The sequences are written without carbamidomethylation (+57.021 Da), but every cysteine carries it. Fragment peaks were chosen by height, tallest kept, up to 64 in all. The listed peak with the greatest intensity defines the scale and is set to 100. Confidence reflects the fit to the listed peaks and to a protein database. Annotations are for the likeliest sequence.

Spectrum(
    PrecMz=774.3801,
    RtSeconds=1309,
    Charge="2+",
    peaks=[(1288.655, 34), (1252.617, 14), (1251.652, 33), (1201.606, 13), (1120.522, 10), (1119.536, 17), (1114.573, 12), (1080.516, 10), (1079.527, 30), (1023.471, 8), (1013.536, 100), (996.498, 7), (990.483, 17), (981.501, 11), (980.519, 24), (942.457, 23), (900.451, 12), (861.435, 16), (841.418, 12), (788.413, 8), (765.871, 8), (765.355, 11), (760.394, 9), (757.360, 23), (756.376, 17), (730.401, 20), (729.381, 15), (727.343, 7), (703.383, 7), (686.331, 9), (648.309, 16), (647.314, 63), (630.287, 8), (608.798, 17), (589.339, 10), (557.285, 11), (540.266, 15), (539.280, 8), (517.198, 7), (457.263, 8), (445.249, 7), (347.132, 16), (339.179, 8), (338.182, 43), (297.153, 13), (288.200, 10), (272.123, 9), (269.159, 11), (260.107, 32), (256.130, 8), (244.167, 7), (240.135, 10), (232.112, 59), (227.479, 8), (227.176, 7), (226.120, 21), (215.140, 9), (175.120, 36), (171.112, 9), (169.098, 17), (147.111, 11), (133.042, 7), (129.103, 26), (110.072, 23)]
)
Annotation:
175.12	y1+ +R
445.25	y4+ +AQA
788.41	y7+ +TIE
1013.54	y10+ +PAG
1114.57	y11+ +T
1201.61	y12+ +S
1288.66	y13+ +S
260.11	b2+ +CV
347.13	b3+ +S
996.50	y10-NH3+
517.20	b5-H2O+
133.04	a1+
232.11	a2+
765.36	prec-H2O++
765.87	prec-NH3++
Peptide call: CVSSTPAGTIEAQAR
ID confidence: near certain, 99%
Alternative assignments: -
Formula: C62H106N20O24S | Theoretical neutral mass: 1546.7410 Da | Share of listed intensity explained: 32% | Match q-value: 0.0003 | From protein: Inactive tyrosine-protein kinase 7 (PTK7, A0AAA9SE56) | Neutral mass: 1546.746 Da

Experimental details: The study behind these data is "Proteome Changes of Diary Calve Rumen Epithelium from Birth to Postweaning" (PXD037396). The sample analysed here came from Bos taurus. Sample details: strain: Holstein; material: rumen epithelium. The protein sample was treated with trypsin for digestion. Instrument used: Q Exactive HF. Fragmentation used: HCD.